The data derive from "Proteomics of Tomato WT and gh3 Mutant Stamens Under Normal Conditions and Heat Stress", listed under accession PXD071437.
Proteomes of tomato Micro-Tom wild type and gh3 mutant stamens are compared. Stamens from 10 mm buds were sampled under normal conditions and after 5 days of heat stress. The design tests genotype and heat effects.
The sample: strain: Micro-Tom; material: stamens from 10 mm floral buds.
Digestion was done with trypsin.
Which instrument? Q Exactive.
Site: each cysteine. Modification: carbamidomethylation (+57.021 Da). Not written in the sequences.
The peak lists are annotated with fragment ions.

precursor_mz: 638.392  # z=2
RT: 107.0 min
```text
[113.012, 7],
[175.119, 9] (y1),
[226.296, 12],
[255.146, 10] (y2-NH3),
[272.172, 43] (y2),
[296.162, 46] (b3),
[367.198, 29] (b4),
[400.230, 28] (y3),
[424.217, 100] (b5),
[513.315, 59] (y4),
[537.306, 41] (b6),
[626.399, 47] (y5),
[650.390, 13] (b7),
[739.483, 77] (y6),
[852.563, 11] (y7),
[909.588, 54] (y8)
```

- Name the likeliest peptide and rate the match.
  (pyro)-QIAAGLLLLQPR
Certainty: almost certain

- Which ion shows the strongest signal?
  The ion observed at m/z 424.217 is b5. It represents the first 5 residues (QIAAG), charge 1+.

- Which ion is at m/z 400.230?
  At m/z 400.230: y3, corresponding to the last 3 residues (QPR), charge 1+.